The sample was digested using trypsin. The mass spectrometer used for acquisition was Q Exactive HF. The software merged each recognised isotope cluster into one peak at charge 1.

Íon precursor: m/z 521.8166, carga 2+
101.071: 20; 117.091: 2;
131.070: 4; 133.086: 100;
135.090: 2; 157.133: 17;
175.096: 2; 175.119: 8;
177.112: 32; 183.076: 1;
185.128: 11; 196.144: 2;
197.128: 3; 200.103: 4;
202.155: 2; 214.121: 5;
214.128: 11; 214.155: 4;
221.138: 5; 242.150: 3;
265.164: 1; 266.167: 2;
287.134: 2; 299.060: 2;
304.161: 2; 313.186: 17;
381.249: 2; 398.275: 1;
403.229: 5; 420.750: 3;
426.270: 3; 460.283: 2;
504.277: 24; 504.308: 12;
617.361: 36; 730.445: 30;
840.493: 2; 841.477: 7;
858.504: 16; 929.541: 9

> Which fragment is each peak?
immonium Q (101.071); a2+ (157.133); y1+ (175.119); b2+ (185.128); int. AQ (200.103); int. QL-CO (214.155); int. QL (242.150); y2-NH3+ (287.134); y2+ (304.161); b3+ (313.186); a4+ (398.275); y3+ (403.229); y7-H2O++ (420.750); b4+ (426.270); y4+ (504.277); y5+ (617.361); y6+ (730.445); y7-H2O+ (840.493); y7-NH3+ (841.477); y7+ (858.504); y8+ (929.541)

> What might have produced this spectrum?
LAQLLTVER
Probability: 0.99
Other contenders: none

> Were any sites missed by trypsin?
Zero missed sites.

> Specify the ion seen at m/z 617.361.
Identity of m/z 617.361: y5+ - the last 5 residues (LTVER), charge 1+.

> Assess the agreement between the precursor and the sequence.
The theoretical m/z is 521.8164, which gives an error of +0.4 ppm.